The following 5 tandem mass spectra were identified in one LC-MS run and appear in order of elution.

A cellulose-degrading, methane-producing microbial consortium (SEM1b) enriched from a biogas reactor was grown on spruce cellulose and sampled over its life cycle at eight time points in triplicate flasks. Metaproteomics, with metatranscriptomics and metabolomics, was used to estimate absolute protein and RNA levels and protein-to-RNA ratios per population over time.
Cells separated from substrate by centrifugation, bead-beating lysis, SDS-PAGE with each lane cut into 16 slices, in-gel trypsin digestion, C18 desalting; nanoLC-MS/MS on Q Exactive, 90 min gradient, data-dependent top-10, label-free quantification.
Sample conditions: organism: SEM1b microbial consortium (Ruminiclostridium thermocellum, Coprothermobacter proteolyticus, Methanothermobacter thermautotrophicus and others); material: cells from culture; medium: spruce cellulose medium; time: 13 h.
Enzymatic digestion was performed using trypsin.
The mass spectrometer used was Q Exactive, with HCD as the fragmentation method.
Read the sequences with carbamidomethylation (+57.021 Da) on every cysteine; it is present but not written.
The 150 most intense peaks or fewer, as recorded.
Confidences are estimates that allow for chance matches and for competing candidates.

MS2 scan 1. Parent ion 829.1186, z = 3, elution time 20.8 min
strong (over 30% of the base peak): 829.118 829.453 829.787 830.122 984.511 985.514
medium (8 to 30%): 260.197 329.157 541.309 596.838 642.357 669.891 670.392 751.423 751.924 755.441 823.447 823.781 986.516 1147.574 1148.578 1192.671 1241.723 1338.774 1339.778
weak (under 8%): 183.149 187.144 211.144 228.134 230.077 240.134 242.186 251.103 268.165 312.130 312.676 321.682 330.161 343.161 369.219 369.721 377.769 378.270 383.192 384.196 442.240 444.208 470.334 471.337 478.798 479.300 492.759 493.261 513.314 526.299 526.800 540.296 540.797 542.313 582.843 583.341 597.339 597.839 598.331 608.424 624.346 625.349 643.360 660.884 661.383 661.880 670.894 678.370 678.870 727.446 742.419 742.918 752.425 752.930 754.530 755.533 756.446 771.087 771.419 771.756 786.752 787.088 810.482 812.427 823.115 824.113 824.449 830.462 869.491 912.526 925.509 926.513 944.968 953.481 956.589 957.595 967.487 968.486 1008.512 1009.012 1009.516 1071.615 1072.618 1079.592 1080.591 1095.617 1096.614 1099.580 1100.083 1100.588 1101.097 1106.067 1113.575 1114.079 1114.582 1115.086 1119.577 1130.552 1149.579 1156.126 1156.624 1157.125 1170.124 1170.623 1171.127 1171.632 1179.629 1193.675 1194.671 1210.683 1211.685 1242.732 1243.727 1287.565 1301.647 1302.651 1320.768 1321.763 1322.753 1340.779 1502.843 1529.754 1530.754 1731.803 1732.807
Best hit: RGDIVTINDYPGLDSDRKPIIK
How sure: firm, 99%
Calculated mass: 2484.3336 Da | Taxon: Acetivibrio thermocellus
Identified fragments: y_2 = 260.20; y_3²⁺ = 187.14; y_4 = 470.33; y_6 = 754.53; y_6²⁺ = 377.77; y_8 = 956.59; y_8²⁺ = 478.80; y_9 = 1071.62; y_11 = 1241.72; y_12 = 1338.77; y_12²⁺ = 669.89; y_13²⁺ = 751.42; b_3 = 329.16; b_4 = 442.24; b_5 = 541.31; b_6 = 642.36; b_6²⁺ = 321.68; b_7 = 755.44; b_8 = 869.49; b_9 = 984.51; b_9²⁺ = 492.76; b_10 = 1147.57; b_12 = 1301.65; b_14 = 1529.75; b_18²⁺ = 1008.51; b_20²⁺ = 1113.58; b_21²⁺ = 1170.12; y_2-H2O = 242.19; y_12-H2O = 1320.77; y_12-H2O²⁺ = 660.88; y_13-H2O²⁺ = 742.42; y_21-H2O²⁺ = 1156.13; b_3-NH3 = 312.13; b_6-H2O = 624.35; b_6-H2O²⁺ = 312.68; b_7-H2O²⁺ = 369.22; b_9-NH3 = 967.49; b_10-NH3 = 1130.55; a_5 = 513.31; a_7 = 727.45; a_10 = 1119.58; prec-H2O³⁺ = 823.12; prec-NH3³⁺ = 823.45; prec³⁺ = 829.12; internal PI-CO = 183.15; internal PI = 211.14; internal IN = 228.13; internal ND = 230.08; internal PGL = 268.17; internal IND = 343.16; internal PGLD = 383.19; internal TIND = 444.21; b_3 isotope = 330.16; b_7-H2O²⁺ isotope = 369.72; y_6²⁺ isotope = 378.27; internal PGLD isotope = 384.20; y_4 isotope = 471.34; y_8²⁺ isotope = 479.30; b_9²⁺ isotope = 493.26; b_5 isotope = 542.31; b_6-H2O isotope = 625.35; b_6 isotope = 643.36; y_12-H2O²⁺ isotope = 661.38; y_12-H2O²⁺ 2nd isotope = 661.88; y_12²⁺ isotope = 670.39; y_12²⁺ 2nd isotope = 670.89; y_13-H2O²⁺ isotope = 742.92; y_13²⁺ isotope = 751.92; y_13²⁺ 2nd isotope = 752.43; y_13²⁺ 3rd isotope = 752.93; y_6 isotope = 755.53; b_7 isotope = 756.45; prec-NH3³⁺ isotope = 823.78; prec-NH3³⁺ 2nd isotope = 824.11; prec-NH3³⁺ 3rd isotope = 824.45; prec³⁺ isotope = 829.45; prec³⁺ 2nd isotope = 829.79; prec³⁺ 3rd isotope = 830.12; y_8 isotope = 957.60; b_9-NH3 isotope = 968.49; b_9 isotope = 985.51; b_9 2nd isotope = 986.52; b_18²⁺ isotope = 1009.01; b_18²⁺ 2nd isotope = 1009.52; y_9 isotope = 1072.62; b_20²⁺ isotope = 1114.08; b_20²⁺ 2nd isotope = 1114.58; b_20²⁺ 3rd isotope = 1115.09; b_10 isotope = 1148.58; b_10 2nd isotope = 1149.58; y_21-H2O²⁺ isotope = 1156.62; y_21-H2O²⁺ 2nd isotope = 1157.13; b_21²⁺ isotope = 1170.62; b_21²⁺ 2nd isotope = 1171.13; b_21²⁺ 3rd isotope = 1171.63; y_11 isotope = 1242.73; y_11 2nd isotope = 1243.73; b_12 isotope = 1302.65; y_12-H2O isotope = 1321.76; y_12 isotope = 1339.78; y_12 2nd isotope = 1340.78; b_14 isotope = 1530.75

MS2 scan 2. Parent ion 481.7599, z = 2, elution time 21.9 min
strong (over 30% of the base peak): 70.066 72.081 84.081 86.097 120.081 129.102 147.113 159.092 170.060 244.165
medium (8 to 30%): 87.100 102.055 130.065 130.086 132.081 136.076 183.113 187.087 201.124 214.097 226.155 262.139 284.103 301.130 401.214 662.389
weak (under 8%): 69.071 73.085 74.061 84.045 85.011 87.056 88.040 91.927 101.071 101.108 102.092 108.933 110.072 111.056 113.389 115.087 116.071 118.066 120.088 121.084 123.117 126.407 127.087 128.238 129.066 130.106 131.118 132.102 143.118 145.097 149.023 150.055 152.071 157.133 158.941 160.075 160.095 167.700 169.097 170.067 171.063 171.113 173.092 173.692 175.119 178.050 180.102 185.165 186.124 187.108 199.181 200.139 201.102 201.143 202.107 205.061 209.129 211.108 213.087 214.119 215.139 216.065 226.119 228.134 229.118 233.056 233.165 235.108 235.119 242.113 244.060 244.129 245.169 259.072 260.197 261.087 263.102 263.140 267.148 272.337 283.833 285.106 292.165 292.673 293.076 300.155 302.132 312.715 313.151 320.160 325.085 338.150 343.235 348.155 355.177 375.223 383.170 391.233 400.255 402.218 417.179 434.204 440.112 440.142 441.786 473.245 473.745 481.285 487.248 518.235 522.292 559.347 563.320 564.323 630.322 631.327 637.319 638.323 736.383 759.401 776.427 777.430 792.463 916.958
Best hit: WNVYGVPK
How sure: firm, 99%
Calculated mass: 961.5022 Da | Taxon: Coprothermobacter proteolyticus
Identified fragments: y_1 = 147.11; y_2 = 244.17; y_3 = 343.24; y_4 = 400.26; y_5 = 563.32; y_6 = 662.39; y_7 = 776.43; b_2 = 301.13; y_1-H2O = 129.10; y_1-NH3 = 130.09; y_2-H2O = 226.16; y_7-NH3 = 759.40; b_2-NH3 = 284.10; b_3-NH3 = 383.17; prec-NH3²⁺ = 473.25; internal VYG = 320.16; internal NVYG = 434.20; immonium P = 70.07; immonium V = 72.08; immonium K-NH3 = 84.08; immonium N = 87.06; immonium K = 101.11; immonium Y = 136.08; immonium W = 159.09; immonium V isotope = 73.09; y_1-H2O isotope = 130.11; immonium W isotope = 160.10; y_2 isotope = 245.17; b_2-NH3 isotope = 285.11; b_2 isotope = 302.13; prec-NH3²⁺ isotope = 473.75; y_5 isotope = 564.32; y_7 isotope = 777.43

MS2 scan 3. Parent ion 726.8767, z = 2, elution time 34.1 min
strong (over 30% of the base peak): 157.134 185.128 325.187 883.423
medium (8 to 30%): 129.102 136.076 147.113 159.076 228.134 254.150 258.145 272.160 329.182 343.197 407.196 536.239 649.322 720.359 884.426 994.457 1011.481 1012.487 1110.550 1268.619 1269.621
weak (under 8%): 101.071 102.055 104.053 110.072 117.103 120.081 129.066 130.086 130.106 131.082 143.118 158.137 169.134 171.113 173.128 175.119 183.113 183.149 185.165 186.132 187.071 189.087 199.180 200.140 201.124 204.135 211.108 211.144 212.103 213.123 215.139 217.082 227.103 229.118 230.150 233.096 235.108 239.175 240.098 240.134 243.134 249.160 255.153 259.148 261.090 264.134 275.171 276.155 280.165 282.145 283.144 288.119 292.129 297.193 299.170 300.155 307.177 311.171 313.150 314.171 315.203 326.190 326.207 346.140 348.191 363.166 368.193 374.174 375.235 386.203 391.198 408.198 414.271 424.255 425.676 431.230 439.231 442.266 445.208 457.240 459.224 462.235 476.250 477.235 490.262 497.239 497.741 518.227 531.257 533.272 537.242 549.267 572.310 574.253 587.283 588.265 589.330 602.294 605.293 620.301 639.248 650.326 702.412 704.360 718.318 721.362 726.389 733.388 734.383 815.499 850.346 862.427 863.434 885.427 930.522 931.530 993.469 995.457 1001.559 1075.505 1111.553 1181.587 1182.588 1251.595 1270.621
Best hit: AISAVQYALEMEK
How sure: firm, 99%
Calculated mass: 1451.7330 Da | Taxon: Coprothermobacter proteolyticus
Identified fragments: y_1 = 147.11; y_2 = 276.16; y_3 = 407.20; y_4 = 536.24; y_5 = 649.32; y_6 = 720.36; y_7 = 883.42; y_8 = 1011.48; y_9 = 1110.55; y_10 = 1181.59; y_11 = 1268.62; b_2 = 185.13; b_3 = 272.16; b_4 = 343.20; b_5 = 442.27; b_7 = 733.39; y_1-H2O = 129.10; y_1-NH3 = 130.09; y_2-H2O = 258.15; y_4-H2O = 518.23; y_8-H2O = 993.47; y_8-NH3 = 994.46; y_8-H2O²⁺ = 497.24; y_11-NH3 = 1251.60; b_3-H2O = 254.15; b_4-H2O = 325.19; b_5-H2O = 424.26; a_2 = 157.13; a_4 = 315.20; a_5 = 414.27; internal SA-CO = 131.08; internal AV-CO = 143.12; internal SA = 159.08; internal AV = 171.11; internal IS-CO = 173.13; internal IS-H2O = 183.11; internal VQ-CO = 200.14; internal IS = 201.12; internal LE-CO = 215.14; internal VQ = 228.13; internal EM-CO = 233.10; internal YA = 235.11; internal LE = 243.13; internal EM = 261.09; internal QY-CO = 264.13; internal QY = 292.13; internal AVQ = 299.17; internal ALE = 314.17; internal YAL = 348.19; internal QYA = 363.17; internal LEM = 374.17; internal SAVQ = 386.20; internal VQY = 391.20; internal AVQY = 462.24; internal QYAL = 476.25; internal YALE = 477.24; immonium Q = 101.07; immonium E = 102.06; immonium M = 104.05; immonium Y = 136.08; y_1-H2O isotope = 130.11; a_2 isotope = 158.14; b_2 isotope = 186.13; b_3-H2O isotope = 255.15; y_2-H2O isotope = 259.15; b_4-H2O isotope = 326.19; y_3 isotope = 408.20; y_8-H2O²⁺ isotope = 497.74; y_4 isotope = 537.24; y_5 isotope = 650.33; y_6 isotope = 721.36; y_7 isotope = 884.43; y_7 2nd isotope = 885.43; y_8-NH3 isotope = 995.46; y_8 isotope = 1012.49; y_9 isotope = 1111.55; y_10 isotope = 1182.59; y_11 isotope = 1269.62; y_11 2nd isotope = 1270.62

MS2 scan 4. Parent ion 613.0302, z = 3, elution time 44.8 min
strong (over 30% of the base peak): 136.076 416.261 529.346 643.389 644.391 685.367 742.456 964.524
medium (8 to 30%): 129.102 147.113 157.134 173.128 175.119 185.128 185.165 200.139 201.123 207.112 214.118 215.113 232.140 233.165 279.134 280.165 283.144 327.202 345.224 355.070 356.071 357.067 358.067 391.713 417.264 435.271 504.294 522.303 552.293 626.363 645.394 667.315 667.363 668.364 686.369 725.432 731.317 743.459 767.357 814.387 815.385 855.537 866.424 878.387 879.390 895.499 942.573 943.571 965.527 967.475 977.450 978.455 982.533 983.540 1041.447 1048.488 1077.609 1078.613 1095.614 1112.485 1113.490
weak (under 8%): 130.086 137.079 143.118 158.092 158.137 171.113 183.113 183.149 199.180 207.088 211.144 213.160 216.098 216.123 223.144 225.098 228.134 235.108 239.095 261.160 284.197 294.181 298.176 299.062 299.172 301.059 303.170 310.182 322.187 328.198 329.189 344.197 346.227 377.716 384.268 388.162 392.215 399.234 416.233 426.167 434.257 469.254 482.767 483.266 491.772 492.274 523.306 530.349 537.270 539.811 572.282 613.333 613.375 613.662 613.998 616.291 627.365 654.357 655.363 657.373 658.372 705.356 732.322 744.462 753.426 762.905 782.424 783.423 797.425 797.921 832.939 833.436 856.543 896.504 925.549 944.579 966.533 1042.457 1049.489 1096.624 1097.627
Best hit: ALIHSYPISLVNLALGR
How sure: firm, 99%
Calculated mass: 1836.0622 Da | Taxon: Coprothermobacter proteolyticus
Identified fragments: y_1 = 175.12; y_2 = 232.14; y_3 = 345.22; y_4 = 416.26; y_5 = 529.35; y_6 = 643.39; y_7 = 742.46; y_8 = 855.54; y_9 = 942.57; b_2 = 185.13; b_4 = 435.27; b_5 = 522.30; b_6 = 685.37; b_7 = 782.42; b_7²⁺ = 391.71; b_8 = 895.50; b_9 = 982.53; b_9²⁺ = 491.77; b_10 = 1095.61; y_1-NH3 = 158.09; y_2-NH3 = 215.11; y_3-NH3 = 328.20; y_4-NH3 = 399.23; y_6-NH3 = 626.36; y_7-NH3 = 725.43; y_9-NH3 = 925.55; b_5-H2O = 504.29; b_9-H2O = 964.52; b_9-H2O²⁺ = 482.77; b_10-H2O = 1077.61; a_2 = 157.13; a_6 = 657.37; internal LG-CO = 143.12; internal LG = 171.11; internal IS-CO = 173.13; internal IS-H2O = 183.11; internal PI-CO = 183.15; internal LV-CO = 185.17; internal NL-CO = 200.14; internal IS = 201.12; internal HS-H2O = 207.09; internal PI = 211.14; internal LV = 213.16; internal VN = 214.12; internal HS = 225.10; internal NL = 228.13; internal PIS-H2O = 280.17; internal PIS = 298.18; internal NLA = 299.17; internal LVN = 327.20; internal HSY = 388.16; immonium Y = 136.08; immonium Y isotope = 137.08; a_2 isotope = 158.14; y_3 isotope = 346.23; b_7²⁺ isotope = 392.22; y_4 isotope = 417.26; b_9²⁺ isotope = 492.27; b_5 isotope = 523.31; y_5 isotope = 530.35; y_6-NH3 isotope = 627.37; y_6 isotope = 644.39; y_6 2nd isotope = 645.39; a_6 isotope = 658.37; b_6 isotope = 686.37; y_7 isotope = 743.46; y_7 2nd isotope = 744.46; b_7 isotope = 783.42; y_8 isotope = 856.54; b_8 isotope = 896.50; y_9 isotope = 943.57; y_9 2nd isotope = 944.58; b_9-H2O isotope = 965.53; b_9-H2O 2nd isotope = 966.53; b_9 isotope = 983.54; b_10-H2O isotope = 1078.61; b_10 isotope = 1096.62; b_10 2nd isotope = 1097.63

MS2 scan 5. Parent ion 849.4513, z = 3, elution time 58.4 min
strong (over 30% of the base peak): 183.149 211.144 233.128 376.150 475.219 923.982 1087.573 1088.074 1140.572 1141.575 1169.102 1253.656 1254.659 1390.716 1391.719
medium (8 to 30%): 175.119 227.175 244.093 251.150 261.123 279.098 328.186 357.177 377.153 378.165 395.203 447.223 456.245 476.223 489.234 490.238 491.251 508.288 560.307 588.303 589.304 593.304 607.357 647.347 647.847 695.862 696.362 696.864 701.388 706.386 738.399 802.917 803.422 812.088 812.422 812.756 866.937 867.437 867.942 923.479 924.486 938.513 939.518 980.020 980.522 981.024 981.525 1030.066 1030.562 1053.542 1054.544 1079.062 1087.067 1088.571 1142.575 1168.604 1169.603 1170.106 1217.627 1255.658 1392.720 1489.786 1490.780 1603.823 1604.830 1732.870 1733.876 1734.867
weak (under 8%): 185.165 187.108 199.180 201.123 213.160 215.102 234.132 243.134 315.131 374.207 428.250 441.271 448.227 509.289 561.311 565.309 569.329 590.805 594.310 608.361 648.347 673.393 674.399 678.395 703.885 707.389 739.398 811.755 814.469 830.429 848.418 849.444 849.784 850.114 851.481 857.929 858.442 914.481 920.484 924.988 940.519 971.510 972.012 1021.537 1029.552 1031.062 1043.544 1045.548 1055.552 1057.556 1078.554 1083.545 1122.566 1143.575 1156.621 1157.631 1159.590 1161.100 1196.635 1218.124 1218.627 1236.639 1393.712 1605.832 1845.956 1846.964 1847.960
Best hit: LPYDVIIENVHLSDSLMVLGYR
How sure: firm, 99%
Calculated mass: 2545.3250 Da | Taxon: Acetivibrio thermocellus
Identified fragments: y_1 = 175.12; y_3 = 395.20; y_4 = 508.29; y_5 = 607.36; y_6 = 738.40; y_7 = 851.48; y_8 = 938.51; y_9 = 1053.54; y_10 = 1140.57; y_11 = 1253.66; y_12 = 1390.72; y_12²⁺ = 695.86; y_13 = 1489.79; y_14 = 1603.82; y_15 = 1732.87; y_15²⁺ = 866.94; y_16 = 1845.96; y_16²⁺ = 923.48; y_17²⁺ = 980.02; y_18²⁺ = 1029.55; y_19²⁺ = 1087.07; y_20²⁺ = 1168.60; y_21³⁺ = 811.76; b_2 = 211.14; b_3 = 374.21; b_4 = 489.23; b_5 = 588.30; b_6 = 701.39; b_7 = 814.47; b_9 = 1057.56; b_10 = 1156.62; b_11²⁺ = 647.35; b_12²⁺ = 703.89; y_10-H2O = 1122.57; y_11-NH3 = 1236.64; y_15-H2O²⁺ = 857.93; y_16-H2O²⁺ = 914.48; y_17-NH3²⁺ = 971.51; y_19-NH3²⁺ = 1078.55; y_20-H2O²⁺ = 1159.59; a_2 = 183.15; a_5 = 560.31; a_6 = 673.39; prec³⁺ = 849.44; internal VI-CO = 185.17; internal DV-CO = 187.11; internal II-CO = 199.18; internal LS = 201.12; internal VI = 213.16; internal DV = 215.10; internal II = 227.18; internal PY-CO = 233.13; internal IE = 243.13; internal EN = 244.09; internal HL = 251.15; internal PY = 261.12; internal YD = 279.10; internal DVI = 328.19; internal IEN = 357.18; internal PYD = 376.15; internal YDV = 378.17; internal DVII = 441.27; internal IENV = 456.25; internal PYDV = 475.22; internal YDVI = 491.25; internal PY-CO isotope = 234.13; internal PYD isotope = 377.15; internal PYDV isotope = 476.22; b_4 isotope = 490.24; y_4 isotope = 509.29; a_5 isotope = 561.31; b_5 isotope = 589.30; y_5 isotope = 608.36; b_11²⁺ isotope = 647.85; b_11²⁺ 2nd isotope = 648.35; y_12²⁺ isotope = 696.36; y_12²⁺ 2nd isotope = 696.86; y_6 isotope = 739.40; y_21³⁺ isotope = 812.09; y_21³⁺ 2nd isotope = 812.42; y_21³⁺ 3rd isotope = 812.76; prec³⁺ isotope = 849.78; prec³⁺ 2nd isotope = 850.11; y_15²⁺ isotope = 867.44; y_15²⁺ 2nd isotope = 867.94; y_16²⁺ isotope = 923.98; y_16²⁺ 2nd isotope = 924.49; y_16²⁺ 3rd isotope = 924.99; y_8 isotope = 939.52; y_8 2nd isotope = 940.52; y_17-NH3²⁺ isotope = 972.01; y_17²⁺ isotope = 980.52; y_17²⁺ 2nd isotope = 981.02; y_17²⁺ 3rd isotope = 981.53; y_9 isotope = 1054.54; y_9 2nd isotope = 1055.55; y_19²⁺ isotope = 1087.57; y_19²⁺ 2nd isotope = 1088.07; y_19²⁺ 3rd isotope = 1088.57; y_10 isotope = 1141.58; y_10 2nd isotope = 1142.58; y_10 3rd isotope = 1143.58; b_10 isotope = 1157.63; y_20²⁺ isotope = 1169.10; y_20²⁺ 2nd isotope = 1169.60; y_20²⁺ 3rd isotope = 1170.11; y_11 isotope = 1254.66; y_11 2nd isotope = 1255.66; y_12 isotope = 1391.72; y_12 2nd isotope = 1392.72; y_12 3rd isotope = 1393.71; y_13 isotope = 1490.78; y_14 isotope = 1604.83; y_14 2nd isotope = 1605.83; y_15 isotope = 1733.88; y_15 2nd isotope = 1734.87; y_16 isotope = 1846.96; y_16 2nd isotope = 1847.96